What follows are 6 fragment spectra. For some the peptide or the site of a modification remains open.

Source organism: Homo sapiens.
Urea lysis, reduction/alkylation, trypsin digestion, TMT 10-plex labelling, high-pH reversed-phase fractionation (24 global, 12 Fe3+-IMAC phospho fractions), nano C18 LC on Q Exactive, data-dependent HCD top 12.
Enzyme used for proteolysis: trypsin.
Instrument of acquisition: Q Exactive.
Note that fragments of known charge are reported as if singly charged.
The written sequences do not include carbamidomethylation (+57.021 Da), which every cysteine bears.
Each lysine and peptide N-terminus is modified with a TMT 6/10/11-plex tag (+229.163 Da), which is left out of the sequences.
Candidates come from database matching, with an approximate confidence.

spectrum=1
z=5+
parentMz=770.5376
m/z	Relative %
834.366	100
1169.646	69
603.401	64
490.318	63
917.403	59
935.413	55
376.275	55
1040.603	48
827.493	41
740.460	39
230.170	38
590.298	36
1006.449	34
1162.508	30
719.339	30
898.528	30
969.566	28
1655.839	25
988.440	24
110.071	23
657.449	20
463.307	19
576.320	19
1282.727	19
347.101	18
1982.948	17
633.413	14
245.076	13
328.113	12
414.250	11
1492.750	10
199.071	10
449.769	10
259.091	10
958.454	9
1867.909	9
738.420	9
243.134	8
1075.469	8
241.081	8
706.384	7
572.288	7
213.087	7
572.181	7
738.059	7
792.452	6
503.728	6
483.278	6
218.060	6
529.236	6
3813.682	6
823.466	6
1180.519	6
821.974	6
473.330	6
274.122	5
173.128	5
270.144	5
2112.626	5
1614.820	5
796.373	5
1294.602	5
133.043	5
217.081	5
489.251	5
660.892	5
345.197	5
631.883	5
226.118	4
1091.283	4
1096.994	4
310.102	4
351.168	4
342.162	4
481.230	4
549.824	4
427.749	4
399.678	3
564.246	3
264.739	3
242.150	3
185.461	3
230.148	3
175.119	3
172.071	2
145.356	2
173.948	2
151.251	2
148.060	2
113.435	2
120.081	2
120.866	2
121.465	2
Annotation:
mz,ion
376.275,y1
490.318,y2
603.401,y3
740.460,y4
827.493,y5
414.250,y5^2+
898.528,y6
449.769,y6^2+
969.566,y7
1040.603,y8
1169.646,y9
1282.727,y10
706.384,y11^2+
1655.839,y13
345.197,b1
489.251,b3
590.298,b4
719.339,b5
834.366,b6
935.413,b7
1006.449,b8
1180.519,b10
576.320,y9-18^2+
1867.909,y15-98
1982.948,y16-98
572.288,b4-18
917.403,b7-18
988.440,b8-18
1075.469,b9-18
1162.508,b10-18
199.071,internal DT-18
217.081,internal DT
218.060,internal CG
241.081,internal EE-18
243.134,internal EL
245.076,internal ED
259.091,internal EE
274.122,internal LC
347.101,internal CGE
110.071,Imm-H
133.043,Imm-C(cam)
230.170,cleaved tag
Top hit: DGSTEDTASSLCGEEDT(ph)EDEELEAAASHLNK
Probability: 90%
From protein: Transcription factor IIIB 90 kDa subunit (BRF1, Q92994) | Neutral mass: 3847.652 Da | Residues whose order the peaks leave open: G2-S3, L11-E18, D19-E20

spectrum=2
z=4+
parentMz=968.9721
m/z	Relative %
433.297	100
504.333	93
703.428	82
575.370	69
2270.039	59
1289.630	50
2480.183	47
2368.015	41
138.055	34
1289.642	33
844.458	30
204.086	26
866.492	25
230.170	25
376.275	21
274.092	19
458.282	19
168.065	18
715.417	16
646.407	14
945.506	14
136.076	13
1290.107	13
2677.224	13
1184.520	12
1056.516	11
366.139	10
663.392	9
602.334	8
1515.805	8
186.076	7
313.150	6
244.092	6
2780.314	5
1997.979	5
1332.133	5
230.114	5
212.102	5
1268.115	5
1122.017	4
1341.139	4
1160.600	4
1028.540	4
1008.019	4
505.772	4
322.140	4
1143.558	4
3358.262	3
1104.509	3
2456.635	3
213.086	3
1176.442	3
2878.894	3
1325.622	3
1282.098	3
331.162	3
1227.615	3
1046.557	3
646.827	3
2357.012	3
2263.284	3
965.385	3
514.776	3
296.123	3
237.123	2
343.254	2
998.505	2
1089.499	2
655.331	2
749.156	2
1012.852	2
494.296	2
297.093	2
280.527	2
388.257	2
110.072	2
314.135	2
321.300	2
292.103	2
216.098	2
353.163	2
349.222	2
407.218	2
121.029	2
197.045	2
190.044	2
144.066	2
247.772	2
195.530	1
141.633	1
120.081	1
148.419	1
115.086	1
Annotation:
mz,ion
376.275,y1
433.297,y2
504.333,y3
575.370,y4
646.407,y5
703.428,y6
866.492,y7
1122.017,y19^2+
343.254,b1
458.282,b2
602.334,b4
715.417,b5
844.458,b6
945.506,b7
1046.557,b8
1160.600,b9
1289.642,b10
1515.805,b12
2368.015,b19
1184.520,b19^2+
2677.224,b22
1028.540,b8-18
2270.039,b19-98
2480.183,b21-98
212.102,internal TQ-18
216.098,internal TN
230.114,internal TQ
244.092,internal NE
313.150,internal TQT-18
322.140,internal TYG
331.162,internal TQT
110.072,Imm-H
136.076,Imm-Y
230.170,cleaved tag
Top hit: LDGSLETTNEILDSAS(ph)HDCPLVTQTYGAAAGK
Probability: 50%
Also possible: LDGSLETTNEILDS(ph)ASHDCPLVTQTYGAAAGK, 45%
Localization is not certain.
From protein: WD repeat domain phosphoinositide-interacting protein 2 (WIPI2, Q9Y4P8) | Neutral mass: 3871.859 Da

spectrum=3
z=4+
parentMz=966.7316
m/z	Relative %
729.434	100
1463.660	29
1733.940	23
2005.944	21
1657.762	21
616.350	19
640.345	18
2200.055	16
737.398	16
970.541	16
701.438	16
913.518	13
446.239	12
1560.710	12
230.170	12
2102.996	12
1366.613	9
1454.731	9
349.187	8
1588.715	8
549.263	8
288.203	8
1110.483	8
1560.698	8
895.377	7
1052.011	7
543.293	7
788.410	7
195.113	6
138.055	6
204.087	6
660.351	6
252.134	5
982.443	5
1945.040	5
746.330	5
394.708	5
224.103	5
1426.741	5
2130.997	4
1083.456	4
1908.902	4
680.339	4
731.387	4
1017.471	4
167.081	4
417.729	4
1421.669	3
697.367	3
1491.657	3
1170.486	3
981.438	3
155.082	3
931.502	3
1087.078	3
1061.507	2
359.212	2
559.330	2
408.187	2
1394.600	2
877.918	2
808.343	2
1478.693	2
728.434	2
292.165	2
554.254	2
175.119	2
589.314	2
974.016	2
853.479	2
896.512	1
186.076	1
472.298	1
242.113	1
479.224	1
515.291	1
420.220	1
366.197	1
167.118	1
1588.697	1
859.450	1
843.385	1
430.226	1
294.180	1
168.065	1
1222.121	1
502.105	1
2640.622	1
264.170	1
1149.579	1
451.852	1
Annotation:
mz,ion
175.119,y1
288.203,y2
680.339,y5
981.438,y7
1110.483,y8
1421.669,y11
1478.693,y12
1017.471,y17^2+
589.314,b5
660.351,b6
731.387,b7
788.410,b8
859.450,b9
1061.507,b11
1733.940,b15
1945.040,b17
1222.121,b22^2+
549.263,y4-17
230.170,cleaved tag
Top hit: GSGTGAAGASDTTIKPNPENTGPTLEWDNYDLR
Probability: 99%
Neutral mass: 3862.897 Da | Residues whose order the peaks leave open: G1-G5, S10-D11, T12-K15, P18-T21, P23-L25, W27-D28, N29-D31

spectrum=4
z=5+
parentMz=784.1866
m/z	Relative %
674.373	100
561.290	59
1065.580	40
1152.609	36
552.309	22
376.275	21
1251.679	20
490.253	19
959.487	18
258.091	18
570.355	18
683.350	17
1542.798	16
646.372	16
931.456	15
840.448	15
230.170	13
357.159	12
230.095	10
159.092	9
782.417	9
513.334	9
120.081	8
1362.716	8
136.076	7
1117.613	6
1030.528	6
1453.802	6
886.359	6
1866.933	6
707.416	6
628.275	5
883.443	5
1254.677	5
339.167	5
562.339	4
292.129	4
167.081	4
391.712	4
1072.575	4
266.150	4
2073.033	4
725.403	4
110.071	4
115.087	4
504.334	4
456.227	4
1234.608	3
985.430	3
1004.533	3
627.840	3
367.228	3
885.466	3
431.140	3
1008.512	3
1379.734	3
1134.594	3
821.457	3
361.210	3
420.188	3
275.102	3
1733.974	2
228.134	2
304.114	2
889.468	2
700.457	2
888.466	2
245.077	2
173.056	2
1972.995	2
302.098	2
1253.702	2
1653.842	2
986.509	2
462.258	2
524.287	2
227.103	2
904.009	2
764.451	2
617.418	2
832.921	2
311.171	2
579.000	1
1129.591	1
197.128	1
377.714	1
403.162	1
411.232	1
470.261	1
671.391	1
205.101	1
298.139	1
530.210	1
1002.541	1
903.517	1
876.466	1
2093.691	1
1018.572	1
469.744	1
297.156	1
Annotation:
mz,ion
376.275,y1
513.334,y2
570.355,y3
707.416,y4
821.457,y5
411.232,y5^2+
1065.580,y7
1152.609,y8
1251.679,y9
1379.734,y10
1542.798,y11
885.466,y13^2+
2073.033,y16
361.210,b1
490.253,b2
561.290,b3
674.373,b4
931.456,b6
1030.528,b7
1129.591,b8
1134.594,y8-18
1362.716,y10-17
1653.842,y12-17
876.466,y13-18^2+
1866.933,y14-18
462.258,a2
173.056,internal GD
228.134,internal VQ
230.095,internal PC-28
245.077,internal DE
258.091,internal PC
292.129,internal QY
302.098,internal GDE
304.114,internal TSD
357.159,internal PCV
420.188,internal QYQ
431.140,internal GDEE
456.227,internal PCVV
628.275,internal PCVVGD
110.071,Imm-H
120.081,Imm-F
136.076,Imm-Y
159.092,Imm-W
230.170,cleaved tag
Top hit: MEAIPCVVGDEEVWTSDVQYQVSPFNHGHK
Probability: 99%
From protein: Delta-1-pyrroline-5-carboxylate dehydrogenase, mitochondrial (ALDH4A1, P30038) | Neutral mass: 3915.897 Da | Residues whose order the peaks leave open: P5-C6, G9-W14, T15-D17, V18-Q19, P24-F25

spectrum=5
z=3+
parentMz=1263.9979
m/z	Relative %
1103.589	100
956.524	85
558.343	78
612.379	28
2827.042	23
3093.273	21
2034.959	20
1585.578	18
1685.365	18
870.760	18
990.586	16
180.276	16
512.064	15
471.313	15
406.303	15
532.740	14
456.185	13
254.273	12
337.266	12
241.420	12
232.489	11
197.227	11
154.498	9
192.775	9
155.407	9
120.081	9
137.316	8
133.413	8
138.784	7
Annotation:
mz,ion
612.379,y6
990.586,y9
471.313,b2
558.343,b3
956.524,b7
1103.589,b8
120.081,Imm-F
Top hit: QLSPTEAFPVLVGDMDNSGSLNAQVIHQLGPGLR
Probability: 60%
Neutral mass: 3788.972 Da

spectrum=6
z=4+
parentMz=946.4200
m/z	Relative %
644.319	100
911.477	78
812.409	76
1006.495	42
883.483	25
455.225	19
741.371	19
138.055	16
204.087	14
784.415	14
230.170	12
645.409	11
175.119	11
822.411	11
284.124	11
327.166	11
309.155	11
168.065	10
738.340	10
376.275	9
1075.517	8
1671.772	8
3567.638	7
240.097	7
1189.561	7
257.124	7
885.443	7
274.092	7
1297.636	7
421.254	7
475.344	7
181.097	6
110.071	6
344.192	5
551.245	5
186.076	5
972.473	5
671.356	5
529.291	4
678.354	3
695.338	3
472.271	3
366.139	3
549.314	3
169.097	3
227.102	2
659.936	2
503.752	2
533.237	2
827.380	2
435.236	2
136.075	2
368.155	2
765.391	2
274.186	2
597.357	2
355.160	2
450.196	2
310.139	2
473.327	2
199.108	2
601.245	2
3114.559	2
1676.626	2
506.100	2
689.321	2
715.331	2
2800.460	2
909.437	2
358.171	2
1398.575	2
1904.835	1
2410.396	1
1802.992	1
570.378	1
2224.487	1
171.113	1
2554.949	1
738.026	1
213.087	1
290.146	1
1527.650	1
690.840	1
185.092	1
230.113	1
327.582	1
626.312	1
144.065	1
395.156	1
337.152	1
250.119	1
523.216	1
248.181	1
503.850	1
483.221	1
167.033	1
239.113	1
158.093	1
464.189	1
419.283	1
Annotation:
mz,ion
175.119,y1
274.186,y2
421.254,y3
549.314,y4
678.354,y5
765.391,y6
822.411,y7
909.437,y8
455.225,y8^2+
1006.495,y9
503.752,y9^2+
472.271,b3
529.291,b4
644.319,b5
741.371,b6
812.409,b7
911.477,b8
158.093,y1-17
1075.517,y10-98
1189.561,y11-98
1398.575,y12-17
1671.772,y15-98
626.312,b5-18
784.415,a7
883.483,a8
169.097,internal PA
171.113,internal AV
181.097,internal PT-18
185.092,internal PS
199.108,internal PT
213.087,internal DP
227.102,internal PE
230.113,internal TQ
257.124,internal QQ
284.124,internal DPA
309.155,internal PTQ-18
327.166,internal PTQ
337.152,internal PEQ-18
355.160,internal PEQ
358.171,internal TQQ
483.221,internal PEQQ
230.170,cleaved tag
Top hit: GGQGDPAVPTQQPADPST(ph)PEQQNS(ph)PSGSEQFVR
Probability: 70%
Also possible: GGQGDPAVPTQQPADPS(ph)TPEQQNS(ph)PSGSEQFVR, 25%
Localization is not certain.
From protein: Zinc finger protein 185 (ZNF185, O15231) | Neutral mass: 3781.651 Da